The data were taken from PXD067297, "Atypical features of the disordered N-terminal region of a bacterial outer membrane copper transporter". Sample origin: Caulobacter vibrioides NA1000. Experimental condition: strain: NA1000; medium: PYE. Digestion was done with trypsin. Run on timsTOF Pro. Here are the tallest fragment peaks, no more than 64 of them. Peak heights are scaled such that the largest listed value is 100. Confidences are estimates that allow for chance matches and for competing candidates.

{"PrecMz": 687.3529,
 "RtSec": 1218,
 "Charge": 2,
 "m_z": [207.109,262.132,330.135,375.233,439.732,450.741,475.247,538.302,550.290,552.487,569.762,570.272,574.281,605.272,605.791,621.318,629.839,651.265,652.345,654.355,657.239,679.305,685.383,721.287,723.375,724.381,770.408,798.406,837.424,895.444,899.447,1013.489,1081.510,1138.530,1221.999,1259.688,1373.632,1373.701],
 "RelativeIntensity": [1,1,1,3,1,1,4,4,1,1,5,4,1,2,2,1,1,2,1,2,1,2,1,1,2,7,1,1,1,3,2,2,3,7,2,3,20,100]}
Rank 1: DRVDAQITNVDK
Match probability: 0.75
Not ruled out: n/a
Fragment matches: {"y2": 262.13, "y4": 475.25, "b11-NH3²⁺": 605.79, "y11-NH3²⁺": 621.32, "y11²⁺": 629.84, "a7": 770.41, "b7": 798.41, "b8": 899.45, "b9": 1013.49}